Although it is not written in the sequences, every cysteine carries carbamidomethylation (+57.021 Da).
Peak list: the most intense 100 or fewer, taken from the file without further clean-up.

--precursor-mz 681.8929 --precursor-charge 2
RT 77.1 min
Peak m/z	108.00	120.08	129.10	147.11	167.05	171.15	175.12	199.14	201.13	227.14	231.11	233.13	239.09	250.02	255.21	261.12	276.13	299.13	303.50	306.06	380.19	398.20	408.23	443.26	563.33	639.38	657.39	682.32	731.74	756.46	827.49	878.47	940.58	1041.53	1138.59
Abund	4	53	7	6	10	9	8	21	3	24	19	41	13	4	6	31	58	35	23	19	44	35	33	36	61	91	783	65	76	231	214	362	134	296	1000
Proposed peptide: GAFFLAVPGGSVLK
Probability: 0.90
Modifications: none; Elemental formula: C66H103N15O16; Precursor mass error: +0.4 ppm; Intensity explained: 43%; Backbone bonds with an ion: 6 of 13; Source protein: Glucosamine/galactosamine-6-phosphate isomerase domain-containing protein (CHLRE_08g370650v5, A0A2K3DH97); Protein positions: 110-123; Organism: Chlamydomonas reinhardtii; Observed mass: 1361.771 Da; Order taken from the database: G1-F3, P8-L13
Identified fragments: 657.39 [y7], 756.46 [y8], 827.49 [y9], 940.58 [y10], 639.38 [y7-H2O], 276.13 [b3], 120.08 [Imm-F], 299.13 [internal PGGS], 398.20 [internal PGGSV], 129.10 [y1-H2O], 147.11 [y1]

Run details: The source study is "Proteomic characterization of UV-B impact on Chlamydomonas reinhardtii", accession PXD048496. This sample is of Chlamydomonas reinhardtii origin. Conditions of this sample: material: cells, membrane-enriched pellet; treatment: control (UV-B blocked); time: 16 h; medium: High Salt Medium. Cleaved with trypsin. MS/MS acquired on Q Exactive HF.